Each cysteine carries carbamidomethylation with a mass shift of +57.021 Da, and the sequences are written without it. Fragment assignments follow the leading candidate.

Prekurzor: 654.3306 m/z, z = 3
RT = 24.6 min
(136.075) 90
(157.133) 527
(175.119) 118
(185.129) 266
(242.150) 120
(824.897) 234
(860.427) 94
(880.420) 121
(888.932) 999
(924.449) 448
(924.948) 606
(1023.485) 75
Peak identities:
- 175.119: y1 +R
- 824.897: y13++
- 860.427: y14++ +A
- 888.932: y15++ +G
- 924.449: y16++ +A
- 185.129: b2 +LA
- 242.150: b3 +G
- 880.420: y15-NH3++
- 157.133: a2
- 136.075: immonium Y
- 924.948: y16++ 13C
Best match: LAGAYWRGDQNNAQLQR
How sure: 90%
Modified residues: none; Explained intensity: 98%; Bond coverage: 5 of 16; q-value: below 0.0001; Protein: Threonine--tRNA ligase (thrS, B8GZS7); Taxon: Caulobacter vibrioides; Order taken from the database: Y5-Q16

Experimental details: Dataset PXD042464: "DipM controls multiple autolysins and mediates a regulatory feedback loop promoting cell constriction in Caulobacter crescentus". The material is from Caulobacter vibrioides. Sample details: strain: NA1000 derivative; material: cells; extract: anti-FLAG co-immunoprecipitation after formaldehyde crosslinking. Digestion of the proteins employed trypsin. Spectra were recorded on Q Exactive Plus using HCD fragmentation.